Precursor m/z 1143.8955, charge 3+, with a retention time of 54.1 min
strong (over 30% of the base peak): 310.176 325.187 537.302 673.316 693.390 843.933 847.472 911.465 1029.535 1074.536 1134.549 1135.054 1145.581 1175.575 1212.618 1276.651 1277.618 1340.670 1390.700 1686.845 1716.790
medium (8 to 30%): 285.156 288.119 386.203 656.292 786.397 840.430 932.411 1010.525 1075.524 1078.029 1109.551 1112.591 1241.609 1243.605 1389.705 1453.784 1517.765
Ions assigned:
m/z 310.176: y2
m/z 537.302: y4
m/z 693.390: y6
m/z 840.430: y7
m/z 911.465: y8
m/z 1074.536: y9
m/z 1175.575: y10
m/z 1389.705: y12
m/z 1517.765: y13
m/z 285.156: b3
m/z 386.203: b4
m/z 673.316: b7
m/z 786.397: b8
m/z 1241.609: b12
m/z 1340.670: b13
m/z 1716.790: b16
m/z 847.472: y8-64
m/z 1010.525: y9-64
m/z 1212.618: y11-64
m/z 1109.551: b11-17
m/z 288.119: int(SEA)
m/z 325.187: int(PVQ)
Suggested sequence: [Carbamidomethyl]-GAVTSEALKDPDVC[Carbamidomethyl]TDPVQLTTYAM[Oxidation]GVNIYK - 0.55

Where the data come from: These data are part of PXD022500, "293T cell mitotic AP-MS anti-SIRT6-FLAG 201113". The sample material stems from Homo sapiens. Recorded for this sample: strain: HEK293T; material: cells; treatment: paclitaxel (mitotic arrest); time: mitosis; medium: DMEM with 10% fetal bovine serum; extract: anti-FLAG immunoprecipitation, in-gel digest. The enzyme used for digestion was trypsin. The spectra come from Q Exactive HF, and fragmentation was by HCD.